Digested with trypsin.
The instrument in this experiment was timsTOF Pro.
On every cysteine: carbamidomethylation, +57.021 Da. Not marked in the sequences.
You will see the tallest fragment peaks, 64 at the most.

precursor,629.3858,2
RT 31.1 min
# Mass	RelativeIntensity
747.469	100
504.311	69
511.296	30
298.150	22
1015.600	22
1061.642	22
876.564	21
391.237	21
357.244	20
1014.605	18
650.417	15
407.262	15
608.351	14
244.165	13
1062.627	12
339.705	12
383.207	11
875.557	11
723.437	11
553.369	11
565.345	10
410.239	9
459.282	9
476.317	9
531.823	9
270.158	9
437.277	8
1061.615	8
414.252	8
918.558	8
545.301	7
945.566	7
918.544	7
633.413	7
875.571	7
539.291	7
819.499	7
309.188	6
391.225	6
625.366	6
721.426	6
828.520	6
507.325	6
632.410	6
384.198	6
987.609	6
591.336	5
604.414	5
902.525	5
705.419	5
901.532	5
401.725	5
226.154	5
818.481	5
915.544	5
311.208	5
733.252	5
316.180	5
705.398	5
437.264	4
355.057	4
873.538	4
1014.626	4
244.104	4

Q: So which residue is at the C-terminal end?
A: Lysine (K).

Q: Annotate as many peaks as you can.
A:
* 244.165 = y2 +PK
* 357.244 = y3 +I
* 553.369 = y5 +PV
* 650.417 = y6 +P
* 747.469 = y7 +P
* 875.571 = y8 +K
* 1061.642 = y9 +W
* 383.207 = b3 +PVW
* 511.296 = b4 +K
* 608.351 = b5 +P
* 705.398 = b6 +P
* 401.725 = b7²⁺ +P
* 901.532 = b8 +V
* 1014.605 = b9 +I
* 226.154 = y2-H2O
* 591.336 = b5-NH3
* 407.262 = internal-PPVI
* 504.311 = internal-PPPVI
* 1015.600 = b9 M+1

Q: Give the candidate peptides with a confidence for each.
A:
1. PVWKPPPVIPK 0.99